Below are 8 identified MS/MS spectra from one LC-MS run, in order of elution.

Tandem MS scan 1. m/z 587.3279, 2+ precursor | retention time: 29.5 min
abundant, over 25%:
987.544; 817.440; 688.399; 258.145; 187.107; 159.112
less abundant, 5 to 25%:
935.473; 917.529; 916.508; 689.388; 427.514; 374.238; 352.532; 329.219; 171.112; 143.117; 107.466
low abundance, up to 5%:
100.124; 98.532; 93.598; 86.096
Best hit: SVAVESQVGGIK
Probability: 0.90
Ion assignments: y4 374.24; y7 688.40; y8 817.44; y9 916.51; y10 987.54; b2 187.11; b3 258.15; a2 159.11; int(VA-CO) 143.12; int(VA) 171.11; immonium L/I 86.10

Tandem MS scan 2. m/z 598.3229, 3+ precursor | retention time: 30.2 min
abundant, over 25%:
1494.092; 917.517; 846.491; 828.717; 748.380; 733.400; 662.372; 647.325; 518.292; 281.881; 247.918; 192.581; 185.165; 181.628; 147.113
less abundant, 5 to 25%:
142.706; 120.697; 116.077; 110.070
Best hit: VISHPQALAQTEGSLNK
Probability: 0.99
Ion assignments: y1 147.11; y5 518.29; y6 647.33; y7 748.38; b6 662.37; b7 733.40; b8 846.49; b9 917.52; a2 185.17; immonium H 110.07

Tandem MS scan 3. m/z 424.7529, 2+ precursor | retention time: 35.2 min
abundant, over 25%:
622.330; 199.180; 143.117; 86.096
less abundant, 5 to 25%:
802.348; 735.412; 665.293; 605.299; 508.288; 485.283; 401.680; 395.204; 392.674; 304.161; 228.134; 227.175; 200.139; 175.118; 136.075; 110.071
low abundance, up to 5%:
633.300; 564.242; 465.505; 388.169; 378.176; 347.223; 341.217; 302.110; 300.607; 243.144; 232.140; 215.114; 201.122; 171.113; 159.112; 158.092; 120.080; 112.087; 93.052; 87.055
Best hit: IINLYGR
Probability: 0.99
Ion assignments: y1 175.12; y2 232.14; y3 395.20; y4 508.29; y5 622.33; y6 735.41; b2 227.18; b3 341.22; y1-NH3 158.09; y2-NH3 215.11; y3-NH3 378.18; y5-NH3 605.30; a2 199.18; int(IN-CO) 200.14; int(IN) 228.13; immonium L/I 86.10; immonium N 87.06; immonium R-NH3 112.09; immonium Y 136.08

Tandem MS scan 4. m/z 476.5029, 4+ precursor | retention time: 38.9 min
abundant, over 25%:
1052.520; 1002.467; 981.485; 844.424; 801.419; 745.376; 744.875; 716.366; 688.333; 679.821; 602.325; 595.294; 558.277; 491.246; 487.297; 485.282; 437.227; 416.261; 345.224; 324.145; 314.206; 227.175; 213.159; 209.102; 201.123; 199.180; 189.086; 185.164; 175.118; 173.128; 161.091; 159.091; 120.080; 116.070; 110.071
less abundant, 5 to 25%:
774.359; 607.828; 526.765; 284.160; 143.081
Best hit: TSLILWHAHQNDAAAVR
Probability: 0.99
From protein: Serine/threonine-protein kinase VIK (VIK, Q9XI87)
Ion assignments: y1 175.12; y3 345.22; y4 416.26; y5 487.30; y6 602.33; y7 716.37; y8 844.42; y9 981.49; y9^2 491.25; y10 1052.52; y10^2 526.77; y11^2 595.29; y12^2 688.33; y13^2 744.88; y14^2 801.42; b2 189.09; y12-NH3^2 679.82; b3-H2O 284.16; a2 161.09; int(AA) 143.08; int(SL-CO) 173.13; int(LI-CO) 199.18; int(SL) 201.12; int(HA) 209.10; int(LI) 227.18; int(SLI) 314.21; int(WH) 324.15; int(LWH) 437.23; immonium H 110.07; immonium W 159.09; y13^2 isotope 745.38

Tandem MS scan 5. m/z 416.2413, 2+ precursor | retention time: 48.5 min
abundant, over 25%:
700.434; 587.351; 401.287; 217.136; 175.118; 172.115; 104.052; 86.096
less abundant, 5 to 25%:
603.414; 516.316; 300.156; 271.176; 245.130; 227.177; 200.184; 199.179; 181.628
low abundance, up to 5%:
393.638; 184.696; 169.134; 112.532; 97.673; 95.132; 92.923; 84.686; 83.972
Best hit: MLADILR
Probability: 0.99
From protein: Probable fructokinase-7 (At5g51830, Q9FLH8)
Ion assignments: y1 175.12; y3 401.29; y4 516.32; y5 587.35; y6 700.43; b2 245.13; y2-NH3 271.18; a2 217.14; int(IL-CO) 199.18; int(IL) 227.18; int(LAD) 300.16; immonium L/I 86.10; immonium M 104.05

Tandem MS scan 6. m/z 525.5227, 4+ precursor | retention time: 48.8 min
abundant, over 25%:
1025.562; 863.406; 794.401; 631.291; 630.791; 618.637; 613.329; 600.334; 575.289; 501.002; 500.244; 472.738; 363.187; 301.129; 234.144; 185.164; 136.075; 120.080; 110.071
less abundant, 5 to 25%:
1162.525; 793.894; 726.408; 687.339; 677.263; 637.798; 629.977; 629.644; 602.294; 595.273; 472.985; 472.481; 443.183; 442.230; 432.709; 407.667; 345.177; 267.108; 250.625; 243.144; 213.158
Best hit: VLYHGFGHYDALLLHESK
Probability: 0.99
Ion assignments: y2 234.14; y3 363.19; y4 500.24; y4^2 250.63; y5 613.33; y6 726.41; y9 1025.56; y14^2 793.89; y15^3 575.29; y16^3 629.64; y16^4 472.48; b2 213.16; b10^2 595.27; b11^2 630.79; b12^2 687.34; y3-H2O 345.18; a2 185.16; int(HE) 267.11; int(YH) 301.13; immonium H 110.07; immonium F 120.08; immonium Y 136.08; y16^3 isotope 629.98

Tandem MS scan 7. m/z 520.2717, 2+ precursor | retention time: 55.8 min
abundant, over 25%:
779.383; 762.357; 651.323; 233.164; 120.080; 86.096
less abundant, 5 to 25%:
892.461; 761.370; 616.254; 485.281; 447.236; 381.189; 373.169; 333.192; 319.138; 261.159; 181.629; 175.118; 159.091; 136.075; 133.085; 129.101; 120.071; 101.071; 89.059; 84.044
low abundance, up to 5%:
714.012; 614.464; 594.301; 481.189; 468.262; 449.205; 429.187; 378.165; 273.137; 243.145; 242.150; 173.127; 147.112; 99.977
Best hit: FLQGFNWK
Probability: 0.99
Ion assignments: y1 147.11; y2 333.19; y3 447.24; y4 594.30; y5 651.32; y6 779.38; y7 892.46; b2 261.16; y1-H2O 129.10; y6-NH3 762.36; b2-H2O 243.15; a2 233.16; int(LQ) 242.15; int(GFN) 319.14; immonium Q-NH3 84.04; immonium L/I 86.10; immonium Q 101.07; immonium F 120.08; immonium W 159.09

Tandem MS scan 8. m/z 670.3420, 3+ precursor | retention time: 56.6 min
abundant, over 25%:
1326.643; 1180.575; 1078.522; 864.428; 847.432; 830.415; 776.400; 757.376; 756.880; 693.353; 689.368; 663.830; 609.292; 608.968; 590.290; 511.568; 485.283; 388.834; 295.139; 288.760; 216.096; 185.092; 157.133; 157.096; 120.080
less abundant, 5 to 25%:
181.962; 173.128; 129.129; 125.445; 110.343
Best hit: LAPSQSVFTFTHPNFSTK
Probability: 0.90
Ion assignments: y6 693.35; y7 830.42; y9 1078.52; y10^2 590.29; y11 1326.64; y11^2 663.83; y13^2 756.88; y15^2 864.43; y16^3 608.97; a2 157.13; immonium F 120.08; y13^2 isotope 757.38

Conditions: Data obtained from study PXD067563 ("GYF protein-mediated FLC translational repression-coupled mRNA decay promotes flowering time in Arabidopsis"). Sample species: Arabidopsis thaliana. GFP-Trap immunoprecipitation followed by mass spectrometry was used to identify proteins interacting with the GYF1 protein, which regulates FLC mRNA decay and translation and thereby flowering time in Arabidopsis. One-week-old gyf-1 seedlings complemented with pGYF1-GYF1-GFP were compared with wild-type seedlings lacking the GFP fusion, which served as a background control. Recorded for this sample: material: seedlings; time: 1 week old; genotype: wild type; treatment: GFP-Trap pull-down; extract: GFP-Trap immunoprecipitate, on-bead digest. Protease for the digest: trypsin. Acquired on Orbitrap Eclipse with HCD.